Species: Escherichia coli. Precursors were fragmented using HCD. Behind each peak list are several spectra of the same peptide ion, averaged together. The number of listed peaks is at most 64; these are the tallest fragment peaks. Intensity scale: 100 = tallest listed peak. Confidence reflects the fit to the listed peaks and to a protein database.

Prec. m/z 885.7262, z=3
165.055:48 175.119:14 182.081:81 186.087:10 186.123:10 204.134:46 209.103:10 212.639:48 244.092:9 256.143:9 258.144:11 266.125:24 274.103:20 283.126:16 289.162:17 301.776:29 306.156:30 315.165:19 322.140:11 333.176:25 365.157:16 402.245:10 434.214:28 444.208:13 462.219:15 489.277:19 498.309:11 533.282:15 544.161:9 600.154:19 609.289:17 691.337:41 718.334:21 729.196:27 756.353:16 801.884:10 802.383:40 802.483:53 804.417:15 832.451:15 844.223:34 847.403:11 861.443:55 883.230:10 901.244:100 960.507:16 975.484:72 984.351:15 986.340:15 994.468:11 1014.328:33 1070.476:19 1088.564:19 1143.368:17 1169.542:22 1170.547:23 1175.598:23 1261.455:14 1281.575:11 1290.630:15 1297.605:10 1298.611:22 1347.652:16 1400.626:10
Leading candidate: GKEQH[Phospho]VT[Phospho]IPAHQVNAEFFEEGK
Match confidence: very high
Not ruled out: none
Chemical formula: C111H169N31O41P2; Calculated mass: 2654.1567 Da; Bond coverage: 11 of 21; Species: Escherichia coli
Explained peaks: [(186.123, "b2+"), (204.134, "y2+"), (315.165, "b3+"), (333.176, "y3+"), (444.208, "y4-H2O+"), (462.219, "y4+"), (609.289, "y5+"), (756.353, "y6+"), (801.884, "y14++"), (1070.476, "y9+"), (1169.542, "y10+"), (1170.547, "y10+ isotope"), (1297.605, "y11+")]